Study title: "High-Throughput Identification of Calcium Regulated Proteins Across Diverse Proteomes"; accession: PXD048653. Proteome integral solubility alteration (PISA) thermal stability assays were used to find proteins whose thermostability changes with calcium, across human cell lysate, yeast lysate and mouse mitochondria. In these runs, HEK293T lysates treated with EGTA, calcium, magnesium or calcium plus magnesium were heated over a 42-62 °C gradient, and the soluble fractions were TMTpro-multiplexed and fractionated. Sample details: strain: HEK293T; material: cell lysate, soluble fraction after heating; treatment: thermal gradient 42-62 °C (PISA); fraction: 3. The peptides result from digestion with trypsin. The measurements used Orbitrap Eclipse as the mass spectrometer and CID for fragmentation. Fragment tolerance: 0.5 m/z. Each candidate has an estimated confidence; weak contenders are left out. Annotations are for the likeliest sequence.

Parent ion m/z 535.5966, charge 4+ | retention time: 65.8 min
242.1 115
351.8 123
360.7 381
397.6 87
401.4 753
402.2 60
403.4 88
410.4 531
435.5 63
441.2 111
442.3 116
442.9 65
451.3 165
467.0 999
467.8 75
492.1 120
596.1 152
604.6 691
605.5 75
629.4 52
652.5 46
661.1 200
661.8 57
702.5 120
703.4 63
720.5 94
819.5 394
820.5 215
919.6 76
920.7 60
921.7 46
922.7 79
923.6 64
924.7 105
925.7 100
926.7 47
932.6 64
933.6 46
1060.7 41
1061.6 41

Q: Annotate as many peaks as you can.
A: 360.7 b5^2 | 401.4 b6-H2O^2 | 410.4 b6^2 | 441.2 y6^3 | 442.3 y2^2 | 451.3 y1 | 467.0 b7^2 | 492.1 y3^2 | 604.6 y5^2 | 661.1 y6^2 | 702.5 b5-H2O | 703.4 b5-H2O isotope | 720.5 b5 | 819.5 b6 | 820.5 b6 isotope | 932.6 b7 | 933.6 b7 isotope | 1060.7 b8

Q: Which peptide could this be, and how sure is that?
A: (tmtpro)-VGTASVLQPVK(tmtpro)K(tmtpro)
Match probability: 99%

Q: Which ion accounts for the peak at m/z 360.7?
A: m/z 360.7, ion b5^2, the first 5 residues (VGTAS), charge 2+.

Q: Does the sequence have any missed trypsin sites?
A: 1 missed: after K11.

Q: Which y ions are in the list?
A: y1, y2, y3, y5 and y6.